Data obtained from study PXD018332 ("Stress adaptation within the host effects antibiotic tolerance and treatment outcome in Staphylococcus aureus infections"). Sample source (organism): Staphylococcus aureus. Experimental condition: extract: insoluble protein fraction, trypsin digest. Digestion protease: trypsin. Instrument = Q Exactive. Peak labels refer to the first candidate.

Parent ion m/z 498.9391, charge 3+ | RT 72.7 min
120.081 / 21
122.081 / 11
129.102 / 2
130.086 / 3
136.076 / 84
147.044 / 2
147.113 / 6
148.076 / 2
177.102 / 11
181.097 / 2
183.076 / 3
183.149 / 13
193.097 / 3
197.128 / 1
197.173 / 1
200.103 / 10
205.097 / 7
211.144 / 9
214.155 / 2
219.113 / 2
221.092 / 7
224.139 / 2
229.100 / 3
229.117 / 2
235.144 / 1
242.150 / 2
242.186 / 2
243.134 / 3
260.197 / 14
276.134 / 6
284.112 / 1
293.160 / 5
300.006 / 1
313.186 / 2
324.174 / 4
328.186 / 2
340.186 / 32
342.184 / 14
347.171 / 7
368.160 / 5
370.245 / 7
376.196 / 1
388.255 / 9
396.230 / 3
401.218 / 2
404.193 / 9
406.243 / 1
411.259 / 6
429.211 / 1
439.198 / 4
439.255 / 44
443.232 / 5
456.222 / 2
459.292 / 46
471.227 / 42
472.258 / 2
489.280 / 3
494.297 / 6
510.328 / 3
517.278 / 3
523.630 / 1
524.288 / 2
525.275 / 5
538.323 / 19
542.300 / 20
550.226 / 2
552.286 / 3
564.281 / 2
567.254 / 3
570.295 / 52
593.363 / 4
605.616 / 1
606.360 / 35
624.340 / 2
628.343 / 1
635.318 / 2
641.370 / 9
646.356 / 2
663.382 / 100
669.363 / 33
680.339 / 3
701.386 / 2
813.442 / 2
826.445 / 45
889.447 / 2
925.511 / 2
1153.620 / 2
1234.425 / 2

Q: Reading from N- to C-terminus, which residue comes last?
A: K, that is, lysine.

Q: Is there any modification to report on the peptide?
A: No modification to report.

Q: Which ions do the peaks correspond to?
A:
ion	m/z
y1	147.11
y2	260.20
y3	388.26
y4	459.29
y5	606.36
y6	663.38
y7	826.45
y8	925.51
y10	1153.62
b2	229.10
b3	342.18
b4	471.23
b5	570.30
b6	669.36
b8	889.45
y1-H2O	129.10
y1-NH3	130.09
y2-H2O	242.19
y3-H2O	370.25
y6-NH3	646.36
b3-H2O	324.17
b5-H2O	552.29
a4	443.23
a5	542.30
a6	641.37
internal GF-CO	177.10
internal PI-CO	183.15
internal YG-CO	193.10
internal AQ	200.10
internal GF	205.10
internal PI	211.14
internal QL-CO	214.16
internal FA	219.11
internal YG	221.09
internal EV	229.12
internal QL	242.15
internal IE	243.13
internal GFA	276.13
internal AQL	313.19
internal EVV	328.19
internal PIE	340.19
internal FAQ	347.17
internal YGF	368.16
internal GFAQ	404.19
internal YGFA	439.20
internal PIEV	439.26
internal PIEVV	538.32
internal PIEVVY	701.39
imm F	120.08
imm Y	136.08

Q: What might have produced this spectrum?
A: MPIEVVYGFAQLK
Estimated confidence: high